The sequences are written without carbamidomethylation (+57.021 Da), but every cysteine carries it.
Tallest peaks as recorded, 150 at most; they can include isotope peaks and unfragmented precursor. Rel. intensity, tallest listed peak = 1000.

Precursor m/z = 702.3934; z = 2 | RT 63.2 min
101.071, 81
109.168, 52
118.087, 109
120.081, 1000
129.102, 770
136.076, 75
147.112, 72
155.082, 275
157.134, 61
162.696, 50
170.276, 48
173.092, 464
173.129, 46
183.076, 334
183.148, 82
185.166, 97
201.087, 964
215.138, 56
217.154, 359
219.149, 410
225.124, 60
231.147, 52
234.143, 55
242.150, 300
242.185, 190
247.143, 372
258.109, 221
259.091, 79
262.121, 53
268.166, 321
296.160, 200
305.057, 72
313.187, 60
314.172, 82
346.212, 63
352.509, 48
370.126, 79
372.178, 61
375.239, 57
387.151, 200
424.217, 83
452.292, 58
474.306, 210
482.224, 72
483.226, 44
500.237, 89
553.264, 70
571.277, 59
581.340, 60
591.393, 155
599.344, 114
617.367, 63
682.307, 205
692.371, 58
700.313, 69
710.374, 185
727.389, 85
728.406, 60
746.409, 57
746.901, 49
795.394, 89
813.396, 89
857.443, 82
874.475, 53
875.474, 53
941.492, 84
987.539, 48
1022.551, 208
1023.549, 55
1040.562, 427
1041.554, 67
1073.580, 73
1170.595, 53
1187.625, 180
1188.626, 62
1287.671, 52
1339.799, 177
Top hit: EAIQEELKVFVV
Reliability: firm, 99%
Alternative assignments: none close
Mods: none
Calculated mass: 1402.7708 Da
Intensity explained: 67%
Bonds covered: 9 of 11
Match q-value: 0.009
Peptide ends: one end was not made by the enzyme
Residues whose order the peaks leave open: E1-A2, Q4-E5
Identified fragments:
118.09 → y1
217.15 → y2
591.39 → y5
201.09 → b2
314.17 → b3
571.28 → b5
700.31 → b6
813.40 → b7
941.49 → b8
1040.56 → b9
1187.63 → b10
346.21 → y3-H2O
1073.58 → y9-NH3
183.08 → b2-H2O
296.16 → b3-H2O
424.22 → b4-H2O
553.26 → b5-H2O
682.31 → b6-H2O
795.39 → b7-H2O
1022.55 → b9-H2O
1170.60 → b10-NH3
173.09 → a2
219.15 → internal VF-CO
242.15 → internal IQ
242.19 → internal LK
247.14 → internal VF
258.11 → internal QE
259.09 → internal EE
313.19 → internal AIQ
372.18 → internal EEL
375.24 → internal KVF
387.15 → internal QEE
474.31 → internal KVFV
500.24 → internal IQEE
101.07 → imm Q
120.08 → imm F
1023.55 → b9-H2O isotope
1188.63 → b10 isotope

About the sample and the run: Digestion enzyme: trypsin. Peptides were fragmented with HCD and the spectra were recorded on Q Exactive HF.